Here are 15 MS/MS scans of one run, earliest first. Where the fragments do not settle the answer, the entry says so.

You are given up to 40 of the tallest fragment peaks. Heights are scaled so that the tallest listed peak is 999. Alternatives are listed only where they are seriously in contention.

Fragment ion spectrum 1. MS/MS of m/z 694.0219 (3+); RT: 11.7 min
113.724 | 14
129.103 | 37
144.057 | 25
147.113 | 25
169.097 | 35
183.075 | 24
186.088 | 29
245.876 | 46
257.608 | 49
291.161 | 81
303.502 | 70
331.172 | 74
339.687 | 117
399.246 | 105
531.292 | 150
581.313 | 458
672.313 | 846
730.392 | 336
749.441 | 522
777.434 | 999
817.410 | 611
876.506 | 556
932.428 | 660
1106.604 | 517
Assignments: y1 (147.113); y5 (531.292); y8 (730.392); y9 (817.410); y10 (932.428); b5 (581.313); b5(2+) (291.161); b6(2+) (339.687); b7 (777.434); b8 (876.506); y1-H2O (129.103); b6-NH3(2+) (331.172); a7 (749.441); int(AP) (169.097); int(NA) (186.088)
Peptide: RQPQAPVVSNADSGAAGQAQK (0.90)
Mass error: -0.9 ppm

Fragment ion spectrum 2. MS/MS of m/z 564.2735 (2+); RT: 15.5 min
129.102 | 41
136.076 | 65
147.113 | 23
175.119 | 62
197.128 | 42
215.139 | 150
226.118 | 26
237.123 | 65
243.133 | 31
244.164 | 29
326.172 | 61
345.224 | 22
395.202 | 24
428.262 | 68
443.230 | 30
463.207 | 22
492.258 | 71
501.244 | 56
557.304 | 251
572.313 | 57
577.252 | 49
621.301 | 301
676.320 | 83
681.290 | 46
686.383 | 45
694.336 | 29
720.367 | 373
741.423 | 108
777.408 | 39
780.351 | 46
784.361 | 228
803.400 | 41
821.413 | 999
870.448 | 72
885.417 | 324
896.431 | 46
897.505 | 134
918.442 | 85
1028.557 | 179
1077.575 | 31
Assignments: y1 (175.119); y3 (345.224); y4 (492.258); y5 (621.301); y6 (784.361); y7 (885.417); b2 (243.133); y4-CH4SO (428.262); y5-CH4SO (557.304); y6-CH4SO (720.367); y7-CH4SO (821.413); b3-H2O (326.172); a2 (215.139); immonium Y (136.076)
Peptide: EITYEM[Oxidation]VAR (0.99)
Mass error: -0.4 ppm

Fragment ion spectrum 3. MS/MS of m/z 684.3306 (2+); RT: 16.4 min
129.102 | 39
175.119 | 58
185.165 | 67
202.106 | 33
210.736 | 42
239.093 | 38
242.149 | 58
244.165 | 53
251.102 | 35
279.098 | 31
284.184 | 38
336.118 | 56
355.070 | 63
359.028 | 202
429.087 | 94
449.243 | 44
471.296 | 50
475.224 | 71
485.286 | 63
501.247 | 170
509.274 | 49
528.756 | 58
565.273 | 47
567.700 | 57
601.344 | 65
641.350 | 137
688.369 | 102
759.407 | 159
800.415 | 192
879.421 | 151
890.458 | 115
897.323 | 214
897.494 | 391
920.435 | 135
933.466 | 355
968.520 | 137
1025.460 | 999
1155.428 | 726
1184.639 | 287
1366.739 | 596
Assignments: y1 (175.119); y8 (688.369); y9 (759.407); y11 (933.466); b2 (279.098); b3 (336.118); a2 (251.102)
Peptide: DYGVSSAAAATAAGR (0.90)
Mass error: -0.8 ppm

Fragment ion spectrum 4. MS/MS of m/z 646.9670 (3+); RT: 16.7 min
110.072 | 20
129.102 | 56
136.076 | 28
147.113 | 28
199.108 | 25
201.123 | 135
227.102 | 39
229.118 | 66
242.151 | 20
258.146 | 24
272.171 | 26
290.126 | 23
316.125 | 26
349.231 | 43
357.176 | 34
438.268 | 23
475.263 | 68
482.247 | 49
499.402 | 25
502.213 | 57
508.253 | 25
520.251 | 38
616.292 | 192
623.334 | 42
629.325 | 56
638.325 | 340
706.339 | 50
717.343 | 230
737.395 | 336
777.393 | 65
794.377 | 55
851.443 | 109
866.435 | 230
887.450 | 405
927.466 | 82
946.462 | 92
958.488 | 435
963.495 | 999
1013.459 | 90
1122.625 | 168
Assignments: y4 (475.263); y5 (638.325); y6 (737.395); y7 (866.435); y8 (963.495); y8(2+) (482.247); y8-NH3 (946.462); int(PE-CO) (199.108); int(EV-CO) (201.123); int(PE) (227.102); int(EV) (229.118); immonium Y (136.076)
Peptide: GAQDDM[Oxidation]DKVPEVYSNVR (0.90)
Mass error: +0.1 ppm

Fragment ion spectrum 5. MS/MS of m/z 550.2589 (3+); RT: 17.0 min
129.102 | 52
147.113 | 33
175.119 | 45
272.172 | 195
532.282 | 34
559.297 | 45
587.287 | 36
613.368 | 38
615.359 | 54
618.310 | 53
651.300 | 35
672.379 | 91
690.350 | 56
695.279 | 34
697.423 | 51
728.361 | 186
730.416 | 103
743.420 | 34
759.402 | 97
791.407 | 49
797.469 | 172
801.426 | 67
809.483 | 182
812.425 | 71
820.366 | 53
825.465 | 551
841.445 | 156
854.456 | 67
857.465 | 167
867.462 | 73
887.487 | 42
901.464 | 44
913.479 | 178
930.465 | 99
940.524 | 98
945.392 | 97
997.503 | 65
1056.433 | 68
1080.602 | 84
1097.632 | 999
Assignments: y1 (147.113); y7 (730.416); y8 (867.462); y1-H2O (129.102); y11-H2O(2+) (651.300)
Peptide: DTIEYC[Carbamidomethyl]HGQGIEVK (0.60)

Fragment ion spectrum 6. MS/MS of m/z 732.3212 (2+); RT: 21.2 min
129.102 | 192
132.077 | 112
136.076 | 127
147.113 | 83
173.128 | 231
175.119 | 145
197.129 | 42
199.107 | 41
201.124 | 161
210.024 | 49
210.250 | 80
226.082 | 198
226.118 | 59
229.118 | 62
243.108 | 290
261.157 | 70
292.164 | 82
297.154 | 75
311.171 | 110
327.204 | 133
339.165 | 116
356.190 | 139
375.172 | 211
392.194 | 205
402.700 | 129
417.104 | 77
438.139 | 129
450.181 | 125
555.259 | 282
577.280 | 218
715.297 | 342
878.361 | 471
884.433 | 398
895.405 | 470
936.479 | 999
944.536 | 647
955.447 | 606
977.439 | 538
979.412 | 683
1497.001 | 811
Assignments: y1 (147.113); y3 (392.194); y4 (555.259); y5 (715.297); y6 (878.361); y7 (979.412); b2 (243.108); b3 (356.190); y1-H2O (129.102); y3-NH3 (375.172); b2-NH3 (226.082); b3-NH3 (339.165); immonium Y (136.076)
Peptide: NQLETYC[Carbamidomethyl]YNMK (0.99)
Mass error: +3.9 ppm

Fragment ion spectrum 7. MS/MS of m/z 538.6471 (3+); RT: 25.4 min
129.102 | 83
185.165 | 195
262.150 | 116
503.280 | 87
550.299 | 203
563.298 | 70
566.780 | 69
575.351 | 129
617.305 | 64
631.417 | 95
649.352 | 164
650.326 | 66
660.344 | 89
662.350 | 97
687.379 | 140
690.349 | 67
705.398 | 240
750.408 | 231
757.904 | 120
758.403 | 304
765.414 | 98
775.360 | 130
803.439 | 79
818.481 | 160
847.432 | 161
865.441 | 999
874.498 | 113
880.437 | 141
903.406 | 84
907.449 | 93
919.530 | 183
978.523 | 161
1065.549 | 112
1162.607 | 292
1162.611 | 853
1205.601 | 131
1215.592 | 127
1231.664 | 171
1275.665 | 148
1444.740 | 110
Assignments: y4 (503.280); y6 (765.414); y7 (880.437); y9 (1065.549); y10 (1162.611); y1-H2O (129.102)
Peptide: KPLLPGKDYVDQLK (0.90)
Mass error: +0.4 ppm

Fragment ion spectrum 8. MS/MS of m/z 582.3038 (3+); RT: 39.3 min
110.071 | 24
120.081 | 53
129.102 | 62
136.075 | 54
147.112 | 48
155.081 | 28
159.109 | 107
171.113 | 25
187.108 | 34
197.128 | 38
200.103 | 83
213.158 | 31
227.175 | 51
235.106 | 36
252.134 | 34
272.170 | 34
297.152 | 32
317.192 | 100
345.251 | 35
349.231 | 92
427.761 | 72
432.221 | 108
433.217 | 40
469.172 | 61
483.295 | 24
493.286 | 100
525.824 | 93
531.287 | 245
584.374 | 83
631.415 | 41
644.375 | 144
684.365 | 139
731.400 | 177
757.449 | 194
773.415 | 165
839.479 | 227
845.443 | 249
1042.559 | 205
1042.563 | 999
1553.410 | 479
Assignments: y3 (317.192); y4 (432.221); y5 (531.287); y6 (644.375); y7 (731.400); y8 (845.443); b2 (187.108); immonium H (110.071); immonium F (120.081)
Peptide: VSFSHTQINSIVDAAR (0.90)
Mass error: -0.5 ppm

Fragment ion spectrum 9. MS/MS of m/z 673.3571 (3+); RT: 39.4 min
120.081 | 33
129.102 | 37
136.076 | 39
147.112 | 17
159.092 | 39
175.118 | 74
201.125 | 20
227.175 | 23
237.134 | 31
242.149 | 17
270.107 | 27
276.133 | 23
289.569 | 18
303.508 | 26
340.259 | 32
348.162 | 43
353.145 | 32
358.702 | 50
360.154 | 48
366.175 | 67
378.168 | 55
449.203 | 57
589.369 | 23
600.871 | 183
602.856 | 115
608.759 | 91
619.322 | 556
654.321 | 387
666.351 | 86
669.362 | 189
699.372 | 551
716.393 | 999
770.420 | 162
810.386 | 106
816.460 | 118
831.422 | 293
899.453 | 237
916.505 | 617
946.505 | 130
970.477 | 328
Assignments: y1 (175.118); y6 (716.393); y6(2+) (358.702); y8 (916.505); b2 (237.134); b3 (366.175); b6 (619.322); y6-NH3 (699.372); b3-H2O (348.162); int(TV) (201.125); int(PDG) (270.107)
Peptide: HVEPGVPDGTLTVPTTIER (0.90)
Mass error: +0.7 ppm

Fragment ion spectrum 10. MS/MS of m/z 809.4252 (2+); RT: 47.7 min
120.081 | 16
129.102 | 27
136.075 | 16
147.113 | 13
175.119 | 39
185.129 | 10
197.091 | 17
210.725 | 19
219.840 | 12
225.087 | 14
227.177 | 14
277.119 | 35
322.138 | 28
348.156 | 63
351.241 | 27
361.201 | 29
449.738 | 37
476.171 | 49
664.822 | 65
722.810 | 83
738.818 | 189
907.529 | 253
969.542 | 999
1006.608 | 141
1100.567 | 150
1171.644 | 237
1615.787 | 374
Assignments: y1 (175.119); y9 (969.542); y10 (1100.567); y11 (1171.644); b2 (277.119); b3 (348.156); immonium F (120.081)
Peptide: FEAVAMPGAVQTLQR (0.90)
Mass error: +0.9 ppm

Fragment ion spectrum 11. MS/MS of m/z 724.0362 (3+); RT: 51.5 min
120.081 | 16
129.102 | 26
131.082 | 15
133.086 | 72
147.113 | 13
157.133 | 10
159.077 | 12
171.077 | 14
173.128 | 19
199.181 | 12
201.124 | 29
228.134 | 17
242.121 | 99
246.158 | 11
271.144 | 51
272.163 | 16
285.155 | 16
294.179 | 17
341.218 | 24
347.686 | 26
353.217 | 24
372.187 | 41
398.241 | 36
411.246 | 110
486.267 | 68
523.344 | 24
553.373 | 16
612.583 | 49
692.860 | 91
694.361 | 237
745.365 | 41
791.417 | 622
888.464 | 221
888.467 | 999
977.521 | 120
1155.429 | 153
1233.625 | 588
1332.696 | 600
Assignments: y3 (411.246); y6 (694.361); y6(2+) (347.686); y7 (791.417); y8 (888.467); b2 (159.077); a2 (131.082); int(QLV) (341.218); int(PFQL) (486.267); immonium F (120.081)
Peptide: SATSPFQLVSTYPPPADHVR (0.90)
Mass error: +0.6 ppm

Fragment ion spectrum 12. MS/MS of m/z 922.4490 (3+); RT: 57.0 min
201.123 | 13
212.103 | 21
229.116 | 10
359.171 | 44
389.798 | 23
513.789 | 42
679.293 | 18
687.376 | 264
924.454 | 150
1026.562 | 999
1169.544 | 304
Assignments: y6 (687.376); y9 (1026.562); y9(2+) (513.789); b2 (229.116); b12 (1169.544); a2 (201.123); int(PN) (212.103); int(PNF) (359.171)
Peptide: EVVSTSGHSDAVPDPNFPELPLSTNR (0.60)

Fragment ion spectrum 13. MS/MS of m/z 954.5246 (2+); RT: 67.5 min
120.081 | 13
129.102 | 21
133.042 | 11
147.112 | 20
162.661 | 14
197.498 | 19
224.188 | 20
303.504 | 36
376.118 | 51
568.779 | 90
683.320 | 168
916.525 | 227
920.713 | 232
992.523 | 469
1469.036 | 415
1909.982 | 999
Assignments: y1 (147.112); y6 (683.320); y9 (992.523); b9 (916.525); y1-H2O (129.102); immonium F (120.081); immonium C(cam) (133.042)
Peptide: KGTIAQAFVPIVC[Carbamidomethyl]GTAFK (0.60)

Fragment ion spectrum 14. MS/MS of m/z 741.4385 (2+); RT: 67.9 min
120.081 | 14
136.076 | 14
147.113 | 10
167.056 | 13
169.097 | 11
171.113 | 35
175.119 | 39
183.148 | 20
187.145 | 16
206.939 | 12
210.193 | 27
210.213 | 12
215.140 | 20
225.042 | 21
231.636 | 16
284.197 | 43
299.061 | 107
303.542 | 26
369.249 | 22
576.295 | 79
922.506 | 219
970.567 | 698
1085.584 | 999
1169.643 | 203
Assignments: y1 (175.119); y9 (970.567); b2 (171.113); b3 (284.197); int(LT-CO) (187.145); int(LT) (215.140)
Peptide: VALLDGPNTVLTLR (0.90)
Mass error: +0.8 ppm

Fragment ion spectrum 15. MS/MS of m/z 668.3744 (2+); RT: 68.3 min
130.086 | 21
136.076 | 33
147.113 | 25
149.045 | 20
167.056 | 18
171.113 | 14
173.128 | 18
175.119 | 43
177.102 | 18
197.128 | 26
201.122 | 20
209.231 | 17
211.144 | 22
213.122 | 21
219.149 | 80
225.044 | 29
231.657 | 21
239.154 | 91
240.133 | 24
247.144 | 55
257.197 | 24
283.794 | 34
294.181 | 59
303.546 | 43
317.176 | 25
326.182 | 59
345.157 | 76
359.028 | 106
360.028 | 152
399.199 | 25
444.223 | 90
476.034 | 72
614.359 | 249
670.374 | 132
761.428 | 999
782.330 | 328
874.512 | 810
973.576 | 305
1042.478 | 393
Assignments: y1 (175.119); y6 (614.359); y7 (761.428); y8 (874.512); y9 (973.576); y3-NH3 (326.182); b4-H2O (345.157); b5-H2O (444.223); a2 (177.102); int(TV-CO) (173.128); int(TV) (201.122); int(IP) (211.144)
Peptide: GFGTVIFGTIPAR (0.90)
Mass error: -0.3 ppm

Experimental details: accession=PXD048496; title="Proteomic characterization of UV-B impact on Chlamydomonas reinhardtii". Organism: Chlamydomonas reinhardtii. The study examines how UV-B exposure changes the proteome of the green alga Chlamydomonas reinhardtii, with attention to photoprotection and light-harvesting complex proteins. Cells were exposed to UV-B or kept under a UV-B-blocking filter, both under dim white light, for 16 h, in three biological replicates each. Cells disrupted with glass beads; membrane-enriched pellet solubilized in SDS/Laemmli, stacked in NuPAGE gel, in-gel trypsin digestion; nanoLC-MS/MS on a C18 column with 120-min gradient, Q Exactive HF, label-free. Peptides were generated by digestion with trypsin. Data were collected on Q Exactive HF.